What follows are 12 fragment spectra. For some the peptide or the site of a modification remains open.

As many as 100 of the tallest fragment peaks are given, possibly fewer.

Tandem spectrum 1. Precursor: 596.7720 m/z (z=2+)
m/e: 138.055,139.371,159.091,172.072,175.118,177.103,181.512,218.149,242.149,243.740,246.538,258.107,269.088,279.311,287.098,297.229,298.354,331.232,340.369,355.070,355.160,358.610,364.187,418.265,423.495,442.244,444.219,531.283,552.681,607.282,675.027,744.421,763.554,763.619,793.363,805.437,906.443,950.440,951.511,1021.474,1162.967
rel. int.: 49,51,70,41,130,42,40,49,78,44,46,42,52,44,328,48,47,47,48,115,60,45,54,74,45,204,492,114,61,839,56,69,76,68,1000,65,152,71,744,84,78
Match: unidentified

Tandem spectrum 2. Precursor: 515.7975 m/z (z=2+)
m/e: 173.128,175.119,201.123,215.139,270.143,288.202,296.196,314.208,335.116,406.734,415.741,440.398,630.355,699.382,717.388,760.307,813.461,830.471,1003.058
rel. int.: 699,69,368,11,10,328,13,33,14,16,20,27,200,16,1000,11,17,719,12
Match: SLLVSIDQR
Estimated probability: 65%
Fragment assignments: y1 +R = 175.12; y6 = 717.39; y7 +L = 830.47; y7^2+ = 415.74; b2 +SL = 201.12; b3 +L = 314.21; y6-H2O = 699.38; y7-H2O^2+ = 406.73; b3-H2O = 296.20; a2 = 173.13

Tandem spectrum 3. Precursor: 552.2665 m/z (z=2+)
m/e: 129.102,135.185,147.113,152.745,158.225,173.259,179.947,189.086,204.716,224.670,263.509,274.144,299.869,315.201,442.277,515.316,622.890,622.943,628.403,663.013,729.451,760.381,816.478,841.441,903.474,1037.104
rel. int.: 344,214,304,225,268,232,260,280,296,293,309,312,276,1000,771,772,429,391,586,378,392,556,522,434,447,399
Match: no confident match

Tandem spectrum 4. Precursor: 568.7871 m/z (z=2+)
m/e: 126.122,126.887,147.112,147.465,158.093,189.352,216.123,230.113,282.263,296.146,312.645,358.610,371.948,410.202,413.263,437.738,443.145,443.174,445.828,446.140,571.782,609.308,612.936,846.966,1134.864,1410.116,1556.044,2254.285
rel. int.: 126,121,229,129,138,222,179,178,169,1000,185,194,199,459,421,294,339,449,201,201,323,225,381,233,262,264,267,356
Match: none found

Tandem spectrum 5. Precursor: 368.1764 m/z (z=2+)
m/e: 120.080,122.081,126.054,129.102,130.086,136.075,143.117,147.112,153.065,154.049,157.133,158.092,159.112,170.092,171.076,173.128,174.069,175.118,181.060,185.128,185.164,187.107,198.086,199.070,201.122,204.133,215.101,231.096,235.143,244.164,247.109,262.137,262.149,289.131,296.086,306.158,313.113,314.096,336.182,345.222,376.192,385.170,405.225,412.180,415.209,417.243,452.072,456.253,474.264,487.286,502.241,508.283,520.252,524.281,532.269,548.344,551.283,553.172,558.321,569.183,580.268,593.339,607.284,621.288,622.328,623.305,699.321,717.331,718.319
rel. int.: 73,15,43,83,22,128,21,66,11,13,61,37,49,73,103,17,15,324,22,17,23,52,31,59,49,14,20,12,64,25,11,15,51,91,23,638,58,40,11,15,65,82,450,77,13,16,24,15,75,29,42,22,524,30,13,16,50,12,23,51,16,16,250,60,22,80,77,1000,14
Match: not identified

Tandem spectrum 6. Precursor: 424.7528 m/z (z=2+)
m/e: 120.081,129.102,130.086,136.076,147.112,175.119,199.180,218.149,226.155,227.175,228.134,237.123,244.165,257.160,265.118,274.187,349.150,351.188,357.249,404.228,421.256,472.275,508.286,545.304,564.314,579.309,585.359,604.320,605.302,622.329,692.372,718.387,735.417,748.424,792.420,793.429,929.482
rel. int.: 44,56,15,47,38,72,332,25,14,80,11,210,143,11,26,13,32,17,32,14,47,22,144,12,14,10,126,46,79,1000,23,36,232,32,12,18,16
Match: LLNSFVR
Estimated probability: 98%
Modifications: none
Share of listed intensity explained: 71%
Fragment assignments: y1 +R = 175.12; y2 +V = 274.19; y3 +F = 421.26; y4 +S = 508.29; y5 +N = 622.33; y6 +L = 735.42; b2 +LL = 227.18; y2-NH3 = 257.16; y3-NH3 = 404.23; y5-H2O = 604.32; y5-NH3 = 605.30; y6-NH3 = 718.39; a2 = 199.18; int. LN = 228.13; int. NSF = 349.15; imm(F) = 120.08

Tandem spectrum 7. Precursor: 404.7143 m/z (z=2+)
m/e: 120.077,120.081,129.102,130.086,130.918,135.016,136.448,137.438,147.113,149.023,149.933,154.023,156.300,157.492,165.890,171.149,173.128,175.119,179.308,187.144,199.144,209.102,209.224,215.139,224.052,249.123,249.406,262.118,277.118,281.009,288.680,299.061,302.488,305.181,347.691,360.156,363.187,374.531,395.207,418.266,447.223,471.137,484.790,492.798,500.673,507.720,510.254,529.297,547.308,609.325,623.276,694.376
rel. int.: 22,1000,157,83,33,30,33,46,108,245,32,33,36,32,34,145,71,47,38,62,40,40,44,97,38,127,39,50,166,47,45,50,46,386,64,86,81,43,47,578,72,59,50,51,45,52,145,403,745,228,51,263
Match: GGFEIGTK
Estimated probability: 85%
Modifications: none
Share of listed intensity explained: 64%
Fragment assignments: y1 +K = 147.11; y3 +GT = 305.18; y4 +I = 418.27; y5 +E = 547.31; y6 +F = 694.38; y6^2+ = 347.69; b3 +GGF = 262.12; y1-H2O = 129.10; y1-NH3 = 130.09; y5-H2O = 529.30; int. FE-CO = 249.12; int. FE = 277.12; int. GFEI = 447.22; imm(F) = 120.08

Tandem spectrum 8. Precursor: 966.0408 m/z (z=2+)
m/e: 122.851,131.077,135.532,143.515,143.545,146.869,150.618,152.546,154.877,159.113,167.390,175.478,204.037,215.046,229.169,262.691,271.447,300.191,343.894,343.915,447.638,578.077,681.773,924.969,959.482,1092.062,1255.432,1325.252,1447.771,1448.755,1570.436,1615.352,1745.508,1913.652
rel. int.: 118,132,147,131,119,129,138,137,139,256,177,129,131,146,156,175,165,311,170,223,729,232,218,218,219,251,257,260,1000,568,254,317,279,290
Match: SVLLAPSEIVDVLVDFSK
Estimated probability: 45%
Fragment assignments: y13 = 1447.77; b3 +SVL = 300.19; a2 = 159.11

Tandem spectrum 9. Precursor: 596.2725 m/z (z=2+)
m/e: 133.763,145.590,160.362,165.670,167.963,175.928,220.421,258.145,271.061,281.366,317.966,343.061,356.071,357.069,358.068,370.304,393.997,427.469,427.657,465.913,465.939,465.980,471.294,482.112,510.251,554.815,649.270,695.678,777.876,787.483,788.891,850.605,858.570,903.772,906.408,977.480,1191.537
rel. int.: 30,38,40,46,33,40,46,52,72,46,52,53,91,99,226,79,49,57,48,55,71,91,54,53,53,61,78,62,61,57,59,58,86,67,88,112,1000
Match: GDLEKEDEEK
Estimated probability: 75%
Fragment assignments: y5 = 649.27; y7 +EK = 906.41; y8^2+ +L = 510.25; a3 = 258.15; precursor = 1191.54

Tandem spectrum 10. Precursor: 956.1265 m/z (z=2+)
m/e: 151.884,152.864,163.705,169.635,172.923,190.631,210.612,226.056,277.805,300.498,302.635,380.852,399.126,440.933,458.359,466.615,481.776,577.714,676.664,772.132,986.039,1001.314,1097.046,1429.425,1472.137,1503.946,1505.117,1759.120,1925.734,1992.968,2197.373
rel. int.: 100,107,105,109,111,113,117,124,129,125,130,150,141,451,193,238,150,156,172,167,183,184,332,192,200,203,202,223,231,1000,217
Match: none found

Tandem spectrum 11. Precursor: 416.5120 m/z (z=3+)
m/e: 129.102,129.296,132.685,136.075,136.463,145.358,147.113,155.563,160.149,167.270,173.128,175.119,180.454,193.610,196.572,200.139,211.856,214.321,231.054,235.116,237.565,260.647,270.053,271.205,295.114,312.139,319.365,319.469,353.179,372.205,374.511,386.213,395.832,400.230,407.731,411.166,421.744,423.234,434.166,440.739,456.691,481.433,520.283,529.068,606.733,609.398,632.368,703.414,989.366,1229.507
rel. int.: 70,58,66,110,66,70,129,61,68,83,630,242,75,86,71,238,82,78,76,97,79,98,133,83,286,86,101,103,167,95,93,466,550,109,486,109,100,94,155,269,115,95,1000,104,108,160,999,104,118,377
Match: unknown

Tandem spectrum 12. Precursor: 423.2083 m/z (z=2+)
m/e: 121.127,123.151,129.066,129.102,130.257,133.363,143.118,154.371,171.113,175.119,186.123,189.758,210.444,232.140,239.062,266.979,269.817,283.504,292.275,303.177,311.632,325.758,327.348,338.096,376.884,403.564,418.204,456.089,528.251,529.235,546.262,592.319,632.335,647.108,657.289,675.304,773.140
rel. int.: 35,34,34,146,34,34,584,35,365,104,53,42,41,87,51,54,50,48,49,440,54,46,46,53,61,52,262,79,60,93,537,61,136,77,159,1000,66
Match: GLEQDAGR
Estimated probability: 98%
Modifications: none
Share of listed intensity explained: 72%
Fragment assignments: y1 +R = 175.12; y2 +G = 232.14; y3 +A = 303.18; y4 +D = 418.20; y5 +Q = 546.26; y6 +E = 675.30; b2 +GL = 171.11; y5-H2O = 528.25; y5-NH3 = 529.24; y6-H2O = 657.29; a2 = 143.12; int. AG = 129.07

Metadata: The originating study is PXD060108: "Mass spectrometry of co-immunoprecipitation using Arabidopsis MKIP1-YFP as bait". The sample is from Arabidopsis thaliana. Co-immunoprecipitation with anti-YFP beads coupled to shotgun proteomics was used to identify proteins bound to the plastid protein MKIP1 in Arabidopsis lines expressing MKIP1-YFP, with untransformed wild-type (Col-0) plants as controls. Three independent experiments with multiple replicate plants were analysed separately. The protease used was trypsin. For these measurements the instrument was Q Exactive. Note that fragments of known charge are reported as if singly charged.